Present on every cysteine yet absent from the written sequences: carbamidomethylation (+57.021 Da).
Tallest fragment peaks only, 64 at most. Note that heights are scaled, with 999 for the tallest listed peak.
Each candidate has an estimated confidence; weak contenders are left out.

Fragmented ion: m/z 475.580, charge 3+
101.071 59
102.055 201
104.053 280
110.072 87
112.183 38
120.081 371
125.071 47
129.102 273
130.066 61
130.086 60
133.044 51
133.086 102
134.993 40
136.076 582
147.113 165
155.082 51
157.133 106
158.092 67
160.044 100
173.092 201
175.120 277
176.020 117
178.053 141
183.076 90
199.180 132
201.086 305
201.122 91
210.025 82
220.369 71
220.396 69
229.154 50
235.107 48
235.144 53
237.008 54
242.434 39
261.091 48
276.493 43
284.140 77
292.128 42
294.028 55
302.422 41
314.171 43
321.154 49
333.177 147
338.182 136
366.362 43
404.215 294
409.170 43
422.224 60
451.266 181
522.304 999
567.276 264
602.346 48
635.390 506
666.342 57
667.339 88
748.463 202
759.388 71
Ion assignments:
ion	m/z
y1	147.113
y3	333.177
y4	404.215
y5	567.276
y5++	284.140
y6	666.342
b6	759.388
y1-H2O	129.102
y1-NH3	130.086
y2-NH3++	130.066
int YAG	292.128
immonium E	102.055
immonium M	104.053
immonium Y	136.076
Interpretation: KIAWMEVYAGEK, 90%
Calculated monoisotopic mass: 1423.7170 Da | Explained intensity: 32% | Observed mass: 1423.718 Da | Stretches of unproven order: K1-E6, G10-E11

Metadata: Peptides were produced with trypsin as the protease. Data were collected on Orbitrap Fusion. Charge deconvolution was applied to those fragments whose charge was readable.